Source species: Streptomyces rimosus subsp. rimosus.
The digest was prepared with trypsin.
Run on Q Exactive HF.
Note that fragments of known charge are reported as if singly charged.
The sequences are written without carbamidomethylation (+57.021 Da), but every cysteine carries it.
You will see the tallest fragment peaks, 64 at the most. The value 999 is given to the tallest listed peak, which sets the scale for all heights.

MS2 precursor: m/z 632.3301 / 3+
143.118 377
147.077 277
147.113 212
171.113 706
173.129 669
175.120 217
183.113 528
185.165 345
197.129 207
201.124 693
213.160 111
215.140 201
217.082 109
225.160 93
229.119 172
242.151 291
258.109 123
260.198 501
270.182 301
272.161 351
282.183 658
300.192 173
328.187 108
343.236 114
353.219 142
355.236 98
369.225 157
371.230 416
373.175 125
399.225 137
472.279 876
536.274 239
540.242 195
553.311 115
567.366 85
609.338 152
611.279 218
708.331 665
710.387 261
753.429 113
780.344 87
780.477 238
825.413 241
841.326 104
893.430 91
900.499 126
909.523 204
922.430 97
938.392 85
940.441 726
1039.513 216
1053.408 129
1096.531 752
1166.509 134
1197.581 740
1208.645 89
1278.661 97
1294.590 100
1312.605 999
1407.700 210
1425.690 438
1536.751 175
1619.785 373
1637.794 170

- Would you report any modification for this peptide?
  None to report.

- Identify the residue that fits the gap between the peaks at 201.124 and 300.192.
  Observed difference: 99.068. Matching residue: valine (V). Residue mass: 99.068.

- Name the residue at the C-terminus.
  Lysine, K.

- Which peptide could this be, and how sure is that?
  VTVAVIDTGVDDTHPDLK - 99%

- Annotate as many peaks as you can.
  143.118,int(VA-CO)
147.113,y1
171.113,int(VA)
173.129,a2
183.113,b2-H2O
185.165,int(VI-CO)
201.124,b2
213.160,int(VI)
217.082,int(DT)
229.119,int(ID)
260.198,y2
270.182,int(VAV)
272.161,int(TVA)
282.183,b3-H2O
300.192,b3
328.187,int(VID)
343.236,a4
353.219,b4-H2O
371.230,b4
373.175,int(DTGV)
399.225,int(AVID)
472.279,y4
609.338,y5
710.387,y6
825.413,y7
922.430,y8-H2O
940.441,y8
1039.513,y9
1096.531,y10
1197.581,y11
1294.590,y12-H2O
1312.605,y12
1425.690,y13